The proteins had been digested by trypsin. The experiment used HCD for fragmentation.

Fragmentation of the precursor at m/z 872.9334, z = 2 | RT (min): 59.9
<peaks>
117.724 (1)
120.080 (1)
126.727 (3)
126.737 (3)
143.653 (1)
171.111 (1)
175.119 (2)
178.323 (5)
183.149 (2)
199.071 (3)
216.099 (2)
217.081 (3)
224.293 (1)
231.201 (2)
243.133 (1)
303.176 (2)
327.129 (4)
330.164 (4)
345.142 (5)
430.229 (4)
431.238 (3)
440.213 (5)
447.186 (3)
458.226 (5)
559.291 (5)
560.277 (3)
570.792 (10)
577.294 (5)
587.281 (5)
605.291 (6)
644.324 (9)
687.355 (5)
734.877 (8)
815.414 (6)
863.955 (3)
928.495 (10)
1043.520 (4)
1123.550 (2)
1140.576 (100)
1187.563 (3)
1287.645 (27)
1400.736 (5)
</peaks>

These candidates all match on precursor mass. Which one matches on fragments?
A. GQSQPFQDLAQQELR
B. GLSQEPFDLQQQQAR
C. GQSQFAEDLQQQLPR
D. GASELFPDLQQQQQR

Best fit: D
Matched b and y fragment ions: 1 for A, 2 for B, 1 for C and 17 for D.

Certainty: very strong
Marked peaks: 120.080 = immonium F, 175.119 = y1+, 199.071 = SE-H2O internal, 216.099 = b3+, 217.081 = SE internal, 243.133 = EL internal, 303.176 = y2+, 327.129 = b4-H2O+, 330.164 = SEL internal, 345.142 = b4+, 430.229 = a5+, 431.238 = y3+, 440.213 = b5-H2O+, 458.226 = b5+, 559.291 = y4+, 570.792 = y9++, 577.294 = a6+, 587.281 = b6-H2O+, 605.291 = b6+, 644.324 = y10++, 687.355 = y5+, 815.414 = y6+, 928.495 = y7+, 1043.520 = y8+, 1123.550 = y9-NH3+, 1140.576 = y9+, 1287.645 = y10+, 1400.736 = y11+